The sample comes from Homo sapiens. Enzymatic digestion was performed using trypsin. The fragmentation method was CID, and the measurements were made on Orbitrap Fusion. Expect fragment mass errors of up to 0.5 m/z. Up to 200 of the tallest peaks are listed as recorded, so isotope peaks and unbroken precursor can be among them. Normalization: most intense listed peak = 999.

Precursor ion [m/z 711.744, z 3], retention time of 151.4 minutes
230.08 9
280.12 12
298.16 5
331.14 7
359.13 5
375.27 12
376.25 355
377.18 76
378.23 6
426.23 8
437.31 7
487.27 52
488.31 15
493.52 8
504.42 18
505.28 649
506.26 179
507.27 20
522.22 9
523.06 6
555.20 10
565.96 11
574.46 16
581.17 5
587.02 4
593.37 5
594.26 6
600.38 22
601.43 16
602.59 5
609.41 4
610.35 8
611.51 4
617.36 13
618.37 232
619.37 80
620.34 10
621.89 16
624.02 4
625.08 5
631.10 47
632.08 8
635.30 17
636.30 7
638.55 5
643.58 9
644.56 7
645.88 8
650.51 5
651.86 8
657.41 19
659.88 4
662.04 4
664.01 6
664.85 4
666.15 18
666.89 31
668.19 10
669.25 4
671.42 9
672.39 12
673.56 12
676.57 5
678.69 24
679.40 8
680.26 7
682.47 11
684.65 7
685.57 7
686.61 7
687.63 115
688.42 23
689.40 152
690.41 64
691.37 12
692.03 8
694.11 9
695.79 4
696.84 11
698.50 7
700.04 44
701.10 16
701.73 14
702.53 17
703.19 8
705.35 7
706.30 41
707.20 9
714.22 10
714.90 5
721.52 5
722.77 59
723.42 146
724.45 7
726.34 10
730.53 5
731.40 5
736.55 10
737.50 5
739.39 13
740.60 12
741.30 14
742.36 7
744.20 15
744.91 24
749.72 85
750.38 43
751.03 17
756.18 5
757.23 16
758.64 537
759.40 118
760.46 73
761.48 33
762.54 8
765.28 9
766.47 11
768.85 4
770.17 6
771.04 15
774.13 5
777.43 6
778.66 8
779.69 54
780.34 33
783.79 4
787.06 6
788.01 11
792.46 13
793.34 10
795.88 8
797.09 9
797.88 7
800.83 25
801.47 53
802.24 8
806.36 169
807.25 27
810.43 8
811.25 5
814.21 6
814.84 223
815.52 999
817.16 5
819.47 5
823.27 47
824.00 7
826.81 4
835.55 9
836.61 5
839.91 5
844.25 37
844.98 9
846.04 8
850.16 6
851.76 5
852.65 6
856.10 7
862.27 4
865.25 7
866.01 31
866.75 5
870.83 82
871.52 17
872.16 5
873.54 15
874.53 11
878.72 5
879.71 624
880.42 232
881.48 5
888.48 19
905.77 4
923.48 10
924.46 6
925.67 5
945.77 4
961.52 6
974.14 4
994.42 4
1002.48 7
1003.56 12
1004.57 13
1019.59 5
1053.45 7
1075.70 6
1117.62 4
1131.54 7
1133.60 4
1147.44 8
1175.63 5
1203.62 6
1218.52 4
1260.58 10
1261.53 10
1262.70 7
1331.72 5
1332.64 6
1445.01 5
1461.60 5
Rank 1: GHVDILAPTVQELAALEK[TMT6plex]
Estimated confidence: high
Mods: a TMT 6/10/11-plex tag on K18
Monoisotopic mass: 2132.2044 Da
Matched intensity: 52%
Backbone bonds with an ion: 7 of 17
Protein's organism: Homo sapiens
Precursor neutral mass: 2132.210 Da
Residues whose order the peaks leave open: G1-A7, P8-E12
Assignments: 376.25 y1+, 377.18 y1+ 13C, 487.27 y2-H2O+, 488.31 y2-H2O+ 13C, 505.28 y2+, 506.26 y2+ 13C, 600.38 y3-H2O+, 618.37 y3+, 619.37 y3+ 13C, 631.10 b12++, 687.63 b13++, 689.40 y4+, 690.41 y4+ 13C, 706.30 b7+, 707.20 b7+ 13C, 722.77 b14++, 758.64 b15++, 806.36 y13++ or b16-NH3++, 814.84 b16++, 870.83 b17-H2O++ or b17-NH3++, 879.71 b17++